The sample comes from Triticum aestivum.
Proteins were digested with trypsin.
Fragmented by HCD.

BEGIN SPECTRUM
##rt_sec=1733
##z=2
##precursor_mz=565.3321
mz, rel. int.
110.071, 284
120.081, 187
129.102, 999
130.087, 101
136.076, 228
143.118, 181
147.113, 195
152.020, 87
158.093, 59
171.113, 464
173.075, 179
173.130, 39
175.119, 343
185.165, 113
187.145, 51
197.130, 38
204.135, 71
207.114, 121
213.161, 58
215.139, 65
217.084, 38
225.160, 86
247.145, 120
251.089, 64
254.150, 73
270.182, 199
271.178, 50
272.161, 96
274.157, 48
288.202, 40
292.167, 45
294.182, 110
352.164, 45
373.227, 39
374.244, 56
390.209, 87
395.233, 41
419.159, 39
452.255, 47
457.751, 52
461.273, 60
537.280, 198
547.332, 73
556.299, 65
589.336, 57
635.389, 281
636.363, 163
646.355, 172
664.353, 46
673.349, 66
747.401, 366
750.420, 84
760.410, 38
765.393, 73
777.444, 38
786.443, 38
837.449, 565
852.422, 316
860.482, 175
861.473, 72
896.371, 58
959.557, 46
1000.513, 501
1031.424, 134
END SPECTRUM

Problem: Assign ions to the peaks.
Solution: 129.102 = y1-H2O+, 130.087 = y1-NH3+, 143.118 = a2+, 147.113 = y1+, 171.113 = b2+, 204.135 = y2+, 254.150 = int. ITG-H2O, 270.182 = b3+, 272.161 = int. ITG, 374.244 = y4+, 461.273 = y5+, 589.336 = y7+, 646.355 = y8+, 747.401 = y9+, 860.482 = y10+, 959.557 = y11+

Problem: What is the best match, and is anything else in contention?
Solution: VAVITGGASGIGK
Probability: 95%
Alternative assignments: nothing close

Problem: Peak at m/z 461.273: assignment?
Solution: That peak, m/z 461.273, is y5+: the last 5 residues (SGIGK), charge 1+.

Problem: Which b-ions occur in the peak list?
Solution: b2 and b3.

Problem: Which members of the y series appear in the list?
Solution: y1, y2, y4, y5, y7, y8, y9, y10 and y11.

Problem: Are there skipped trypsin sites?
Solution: No site was missed.